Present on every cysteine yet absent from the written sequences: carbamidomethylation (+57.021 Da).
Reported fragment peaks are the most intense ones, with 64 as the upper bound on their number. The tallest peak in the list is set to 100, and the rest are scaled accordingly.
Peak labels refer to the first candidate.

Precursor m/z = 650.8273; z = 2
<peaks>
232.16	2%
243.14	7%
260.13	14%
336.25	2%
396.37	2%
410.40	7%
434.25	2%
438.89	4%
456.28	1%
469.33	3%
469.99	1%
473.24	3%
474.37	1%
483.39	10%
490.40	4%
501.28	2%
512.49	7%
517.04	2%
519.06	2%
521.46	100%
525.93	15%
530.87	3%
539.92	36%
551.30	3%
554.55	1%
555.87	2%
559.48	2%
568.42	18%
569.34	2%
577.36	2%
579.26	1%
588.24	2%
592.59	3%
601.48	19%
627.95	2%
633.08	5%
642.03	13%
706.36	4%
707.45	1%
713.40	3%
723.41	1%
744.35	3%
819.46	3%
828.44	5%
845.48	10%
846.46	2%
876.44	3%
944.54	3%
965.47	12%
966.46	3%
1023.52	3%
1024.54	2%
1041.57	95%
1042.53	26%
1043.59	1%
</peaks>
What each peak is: 232.16 (a2), 243.14 (b2-NH3), 260.13 (b2), 336.25 (y3), 473.24 (y4), 474.37 (y4 isotope), 483.39 (b8++), 521.46 (y9++), 539.92 (b9++), 568.42 (b10++), 588.24 (y5), 601.48 (y10++), 642.03 (precursor-H2O++), 713.40 (b6), 744.35 (y6), 845.48 (y7), 846.46 (y7 isotope), 944.54 (y8), 965.47 (b8), 966.46 (b8 isotope), 1023.52 (y9-H2O), 1041.57 (y9), 1042.53 (y9 isotope)
Candidates, best first:
1) VCPVTRDHLGF 99%
Calculated monoisotopic mass: 1299.6394 Da
Intensity explained: 80%
Backbone bonds with an ion: 10 of 10
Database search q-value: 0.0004
From protein: Carboxypeptidase N subunit 2 (CPN2, P22792)
Position in protein: 444-454
Species: Homo sapiens

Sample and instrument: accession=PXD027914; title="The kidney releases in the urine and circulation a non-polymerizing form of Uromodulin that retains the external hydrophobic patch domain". Sample organism: Homo sapiens. Recorded for this sample: method: Orbitrap Fusion Lumos, chymotrypsin digest, CID. enzyme=chymotrypsin. Dissociation method: CID. Fragment m/z values are accurate only to about 0.5.